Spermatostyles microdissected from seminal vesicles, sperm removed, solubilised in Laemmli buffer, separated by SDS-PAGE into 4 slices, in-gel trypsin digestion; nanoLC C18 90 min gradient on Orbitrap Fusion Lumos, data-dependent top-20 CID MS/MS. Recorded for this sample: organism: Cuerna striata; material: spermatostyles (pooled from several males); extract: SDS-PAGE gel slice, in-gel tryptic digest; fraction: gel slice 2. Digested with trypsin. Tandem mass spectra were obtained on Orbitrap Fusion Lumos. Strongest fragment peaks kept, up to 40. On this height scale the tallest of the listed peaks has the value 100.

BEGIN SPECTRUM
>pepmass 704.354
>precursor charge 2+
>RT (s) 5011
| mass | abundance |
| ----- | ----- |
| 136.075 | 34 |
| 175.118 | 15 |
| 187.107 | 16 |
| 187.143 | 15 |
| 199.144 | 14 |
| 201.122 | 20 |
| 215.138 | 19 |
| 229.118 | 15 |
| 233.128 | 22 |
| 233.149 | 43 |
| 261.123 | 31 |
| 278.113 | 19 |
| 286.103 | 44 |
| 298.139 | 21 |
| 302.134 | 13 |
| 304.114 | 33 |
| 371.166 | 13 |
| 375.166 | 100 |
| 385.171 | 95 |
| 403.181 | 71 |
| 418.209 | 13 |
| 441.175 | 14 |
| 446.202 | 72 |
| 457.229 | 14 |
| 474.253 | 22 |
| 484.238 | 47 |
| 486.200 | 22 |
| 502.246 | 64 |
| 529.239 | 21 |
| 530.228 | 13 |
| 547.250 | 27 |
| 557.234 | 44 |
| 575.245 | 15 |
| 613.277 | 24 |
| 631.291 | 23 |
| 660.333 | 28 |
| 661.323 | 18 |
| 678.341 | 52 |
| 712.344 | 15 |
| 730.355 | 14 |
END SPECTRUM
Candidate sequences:
  VSDTVVEPYNATL (98%)
PTMs: none
Explained intensity: 78%
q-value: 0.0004
Neutral mass: 1406.693 Da
Cleavage: one end was not made by the enzyme
Explained peaks: 233.149 -> y2; 678.341 -> y6; 187.107 -> b2; 302.134 -> b3; 403.181 -> b4; 502.246 -> b5; 730.355 -> b7; 215.138 -> y2-H2O; 660.333 -> y6-H2O; 661.323 -> y6-NH3; 385.171 -> b4-H2O; 484.238 -> b5-H2O; 712.344 -> b7-H2O; 474.253 -> a5; 199.144 -> int. VV; 201.122 -> int. TV; 229.118 -> int. VE; 233.128 -> int. PY-CO; 261.123 -> int. PY; 278.113 -> int. YN; 286.103 -> int. SDT-H2O; 304.114 -> int. SDT; 375.166 -> int. PYN; 446.202 -> int. PYNA; 547.250 -> int. PYNAT; 136.075 -> imm(Y)